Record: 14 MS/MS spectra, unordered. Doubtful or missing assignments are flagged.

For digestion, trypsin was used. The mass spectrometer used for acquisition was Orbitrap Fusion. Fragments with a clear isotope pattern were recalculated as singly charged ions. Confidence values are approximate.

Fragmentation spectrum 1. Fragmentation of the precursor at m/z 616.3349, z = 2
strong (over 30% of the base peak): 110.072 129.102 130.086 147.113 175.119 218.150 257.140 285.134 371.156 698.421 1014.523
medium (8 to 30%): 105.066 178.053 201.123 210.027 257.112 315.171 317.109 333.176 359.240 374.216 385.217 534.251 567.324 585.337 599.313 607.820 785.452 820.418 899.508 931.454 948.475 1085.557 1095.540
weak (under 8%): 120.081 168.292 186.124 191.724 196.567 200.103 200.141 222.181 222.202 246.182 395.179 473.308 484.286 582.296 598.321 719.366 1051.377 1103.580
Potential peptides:
  RVEVTISNDAK, probability 0.99
Fragment annotation: 129.102 y1-H2O, 130.086 y1-NH3, 147.113 y1, 200.141 y2-H2O, 201.123 y2-NH3, 218.150 y2, 315.171 y3-H2O, 317.109 int. SND, 333.176 y3, 385.217 b3, 484.286 b4, 534.251 y5, 567.324 b5-H2O, 585.337 b5, 607.820 p-NH3++, 698.421 b6, 785.452 b7, 1014.523 b9, 1085.557 b10

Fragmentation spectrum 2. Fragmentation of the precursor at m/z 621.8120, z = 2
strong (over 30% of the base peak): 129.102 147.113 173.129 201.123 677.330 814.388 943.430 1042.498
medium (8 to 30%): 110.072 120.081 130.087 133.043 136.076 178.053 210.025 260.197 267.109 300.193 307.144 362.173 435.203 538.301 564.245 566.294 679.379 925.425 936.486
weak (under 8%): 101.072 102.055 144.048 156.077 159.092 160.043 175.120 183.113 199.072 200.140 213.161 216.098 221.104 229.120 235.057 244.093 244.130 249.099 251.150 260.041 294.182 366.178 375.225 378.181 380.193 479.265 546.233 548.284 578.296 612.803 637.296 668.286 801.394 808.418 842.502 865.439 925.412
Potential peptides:
  SLVEHLEGAC[+57.0215]K, probability 0.99
Fragment annotation: 102.055 E immonium, 110.072 H immonium, 129.102 y1-H2O, 130.087 y1-NH3, 133.043 C(cam) immonium, 147.113 y1, 173.129 a2, 183.113 b2-H2O, 201.123 b2, 213.161 int. LV, 229.120 int. VE, 249.099 int. EH-H2O, 251.150 int. HL, 267.109 int. EH, 300.193 b3, 307.144 y2, 366.178 int. VEH, 378.181 y3, 380.193 int. EHL, 435.203 y4, 479.265 int. LVEH, 538.301 a5, 546.233 y5-H2O, 548.284 b5-H2O, 564.245 y5, 566.294 b5, 578.296 y10++, 612.803 p-H2O++, 677.330 y6, 679.379 b6, 808.418 b7, 814.388 y7, 865.439 b8, 925.425 y8-H2O, 936.486 b9, 943.430 y8, 1042.498 y9

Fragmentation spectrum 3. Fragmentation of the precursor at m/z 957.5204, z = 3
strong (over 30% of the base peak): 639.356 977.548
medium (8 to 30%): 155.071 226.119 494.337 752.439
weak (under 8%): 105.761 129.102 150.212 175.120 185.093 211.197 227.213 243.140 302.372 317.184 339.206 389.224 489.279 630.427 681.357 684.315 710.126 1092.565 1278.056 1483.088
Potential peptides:
  IADQGPVPLALVTTSGSGLDPQLPPQAAR as its M+1 isotope, probability 0.60
Fragment annotation: 175.120 y1, 226.119 int. PQ, 489.279 y9++, 639.356 y6, 681.357 b7, 752.439 y7, 977.548 y9, 1092.565 y10

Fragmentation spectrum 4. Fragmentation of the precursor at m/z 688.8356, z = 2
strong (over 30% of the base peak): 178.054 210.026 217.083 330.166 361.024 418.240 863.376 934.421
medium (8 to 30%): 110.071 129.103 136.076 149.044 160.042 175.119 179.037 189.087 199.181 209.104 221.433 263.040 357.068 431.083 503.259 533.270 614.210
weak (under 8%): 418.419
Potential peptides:
  SELIASNEN[+0.9840]GSVR, probability 0.98
Fragment annotation: 175.119 y1, 189.087 a2, 217.083 b2, 330.166 b3, 418.240 y4, 533.270 y5, 863.376 y8, 934.421 y9

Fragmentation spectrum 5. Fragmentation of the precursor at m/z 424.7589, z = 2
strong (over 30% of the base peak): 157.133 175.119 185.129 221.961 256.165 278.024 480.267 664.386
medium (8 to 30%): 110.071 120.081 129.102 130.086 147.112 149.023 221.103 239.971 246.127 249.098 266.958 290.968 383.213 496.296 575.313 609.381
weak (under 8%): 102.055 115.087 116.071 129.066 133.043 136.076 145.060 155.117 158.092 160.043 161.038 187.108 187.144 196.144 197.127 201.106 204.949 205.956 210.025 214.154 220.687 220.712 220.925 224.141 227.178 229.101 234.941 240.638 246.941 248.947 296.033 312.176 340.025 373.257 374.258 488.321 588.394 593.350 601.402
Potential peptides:
  ALAIPAHR, probability 0.99
Fragment annotation: 110.071 H immonium, 157.133 a2, 158.092 y1-NH3, 175.119 y1, 185.129 b2, 240.638 y4++, 256.165 b3, 312.176 y2, 383.213 y3, 480.267 y4, 593.350 y5, 664.386 y6

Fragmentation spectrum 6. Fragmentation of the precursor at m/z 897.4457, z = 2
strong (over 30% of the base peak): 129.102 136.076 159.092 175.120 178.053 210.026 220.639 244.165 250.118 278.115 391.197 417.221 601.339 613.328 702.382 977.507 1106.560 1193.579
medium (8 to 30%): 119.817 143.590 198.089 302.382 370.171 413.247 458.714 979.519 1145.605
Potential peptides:
  LGDGGSLSEQFTALNQR as its M+1 isotope, probability 0.90
Fragment annotation: 175.120 y1, 417.221 y3, 601.339 y5, 702.382 y6, 977.507 y8, 1106.560 y9, 1193.579 y10

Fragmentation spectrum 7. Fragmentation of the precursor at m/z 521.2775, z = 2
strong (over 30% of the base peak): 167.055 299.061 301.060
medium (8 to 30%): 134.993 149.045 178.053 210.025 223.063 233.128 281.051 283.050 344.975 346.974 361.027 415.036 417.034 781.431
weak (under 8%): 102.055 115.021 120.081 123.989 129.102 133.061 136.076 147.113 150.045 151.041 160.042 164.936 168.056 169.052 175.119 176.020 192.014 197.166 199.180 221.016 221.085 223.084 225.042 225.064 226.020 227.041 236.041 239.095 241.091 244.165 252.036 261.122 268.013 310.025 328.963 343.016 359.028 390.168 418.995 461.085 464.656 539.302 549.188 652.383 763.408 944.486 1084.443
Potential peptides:
  PYELGVHAR, probability 0.75
Fragment annotation: 102.055 E immonium, 136.076 Y immonium, 175.119 y1, 233.128 a2, 261.122 b2, 390.168 b3, 539.302 y5, 652.383 y6, 763.408 y7-H2O, 781.431 y7, 944.486 y8

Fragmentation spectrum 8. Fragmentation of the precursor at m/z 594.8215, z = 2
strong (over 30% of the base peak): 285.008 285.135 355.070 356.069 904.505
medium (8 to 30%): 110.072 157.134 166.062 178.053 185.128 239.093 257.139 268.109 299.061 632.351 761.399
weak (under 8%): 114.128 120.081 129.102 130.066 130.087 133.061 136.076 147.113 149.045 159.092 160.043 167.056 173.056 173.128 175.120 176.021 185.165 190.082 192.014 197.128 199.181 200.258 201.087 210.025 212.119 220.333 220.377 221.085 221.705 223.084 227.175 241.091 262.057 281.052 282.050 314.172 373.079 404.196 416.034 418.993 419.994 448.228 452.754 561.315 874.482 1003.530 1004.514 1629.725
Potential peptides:
  LAELEALC[+57.0215]LR as its M+1 isotope, probability 0.85
Fragment annotation: 157.134 a2, 175.120 y1, 185.128 b2, 314.172 b3, 448.228 y3, 561.315 y4, 632.351 y5, 761.399 y6, 874.482 y7, 1003.530 y8

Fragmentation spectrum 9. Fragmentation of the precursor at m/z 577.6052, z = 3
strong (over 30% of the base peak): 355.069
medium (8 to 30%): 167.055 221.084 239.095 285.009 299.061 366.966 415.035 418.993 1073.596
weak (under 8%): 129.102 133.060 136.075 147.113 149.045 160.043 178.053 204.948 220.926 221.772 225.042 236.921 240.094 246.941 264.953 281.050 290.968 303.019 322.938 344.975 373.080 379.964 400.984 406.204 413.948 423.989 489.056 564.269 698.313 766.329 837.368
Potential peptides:
  GYGKEYPVASN[+0.9840]GTSSGR, probability 0.55
Fragment annotation: 136.075 Y immonium, 406.204 b4, 564.269 y6, 698.313 b6, 766.329 y8, 837.368 y9

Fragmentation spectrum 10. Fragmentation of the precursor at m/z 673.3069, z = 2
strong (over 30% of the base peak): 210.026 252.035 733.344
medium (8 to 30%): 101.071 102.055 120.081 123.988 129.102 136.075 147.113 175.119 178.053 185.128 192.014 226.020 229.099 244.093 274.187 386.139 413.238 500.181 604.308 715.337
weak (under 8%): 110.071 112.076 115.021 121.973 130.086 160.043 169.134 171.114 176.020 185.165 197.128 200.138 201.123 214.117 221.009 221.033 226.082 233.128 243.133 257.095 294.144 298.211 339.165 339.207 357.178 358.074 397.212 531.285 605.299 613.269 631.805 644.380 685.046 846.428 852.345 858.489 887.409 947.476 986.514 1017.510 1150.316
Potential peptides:
  C[+39.9949]IENIEGSGEVR, probability 0.75
Fragment annotation: 102.055 E immonium, 175.119 y1, 229.099 a2, 257.095 b2, 274.187 y2, 294.144 y6-NH3++, 339.165 int. IEN-H2O, 357.178 int. IEN, 386.139 b3, 500.181 b4, 604.308 y6, 613.269 b5, 715.337 y7-H2O, 733.344 y7, 846.428 y8

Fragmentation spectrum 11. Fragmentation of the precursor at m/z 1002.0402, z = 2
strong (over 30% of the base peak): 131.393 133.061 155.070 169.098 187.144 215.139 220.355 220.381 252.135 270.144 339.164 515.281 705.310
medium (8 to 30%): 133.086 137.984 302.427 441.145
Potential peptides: no confident match

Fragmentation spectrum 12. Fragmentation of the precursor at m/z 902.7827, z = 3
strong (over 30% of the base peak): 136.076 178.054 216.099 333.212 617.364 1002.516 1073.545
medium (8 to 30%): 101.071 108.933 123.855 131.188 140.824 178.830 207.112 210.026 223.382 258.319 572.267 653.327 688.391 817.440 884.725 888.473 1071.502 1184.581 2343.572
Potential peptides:
  ATN[+0.9840]GQVVGQSQLYASQANAEAGVQSVK, probability 0.75
  ATNGQ[+0.9840]VVGQSQLYASQANAEAGVQSVK, probability 0.05
Fragment annotation (first sequence): 101.071 Q immonium, 136.076 Y immonium, 216.099 int. QS, 333.212 y3, 572.267 b6, 617.364 y6, 653.327 b7-H2O, 688.391 y7, 817.440 y8, 888.473 y9, 1002.516 y10, 1071.502 b11, 1073.545 y11, 1184.581 b12

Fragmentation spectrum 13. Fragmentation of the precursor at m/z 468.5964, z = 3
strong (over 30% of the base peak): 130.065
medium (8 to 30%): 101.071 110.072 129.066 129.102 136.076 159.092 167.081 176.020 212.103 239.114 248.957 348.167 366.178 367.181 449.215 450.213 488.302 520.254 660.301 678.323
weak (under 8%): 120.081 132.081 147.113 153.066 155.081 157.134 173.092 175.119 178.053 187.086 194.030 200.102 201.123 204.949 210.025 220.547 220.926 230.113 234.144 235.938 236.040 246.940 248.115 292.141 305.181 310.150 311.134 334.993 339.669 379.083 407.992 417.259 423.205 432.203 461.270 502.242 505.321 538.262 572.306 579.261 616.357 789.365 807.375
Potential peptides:
  RIFAQQAQGVASK, probability 0.90
Fragment annotation: 101.071 Q immonium, 120.081 F immonium, 129.102 y1-H2O, 147.113 y1, 234.144 y2, 305.181 y3, 417.259 b3, 461.270 y5, 488.302 b4, 572.306 y6-NH3, 616.357 b5

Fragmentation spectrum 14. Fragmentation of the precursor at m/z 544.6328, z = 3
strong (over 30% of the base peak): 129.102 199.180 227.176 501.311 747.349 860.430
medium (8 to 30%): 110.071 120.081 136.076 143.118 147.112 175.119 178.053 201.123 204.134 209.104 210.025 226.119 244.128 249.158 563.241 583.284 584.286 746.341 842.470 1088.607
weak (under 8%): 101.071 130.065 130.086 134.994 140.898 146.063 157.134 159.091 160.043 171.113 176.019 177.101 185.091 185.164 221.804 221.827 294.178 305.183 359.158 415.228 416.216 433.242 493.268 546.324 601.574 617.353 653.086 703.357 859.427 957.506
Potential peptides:
  LLGFDKDPQAIQTGK as its M+1 isotope, probability 0.99
Fragment annotation: 101.071 Q immonium, 120.081 F immonium, 129.102 y1-H2O, 130.086 y1-NH3, 147.112 y1, 199.180 a2, 204.134 y2, 227.176 b2, 305.183 y3, 359.158 int. DKD, 415.228 y4-H2O, 416.216 y4-NH3, 433.242 y4, 546.324 y5, 617.353 y6, 842.470 y8, 957.506 y9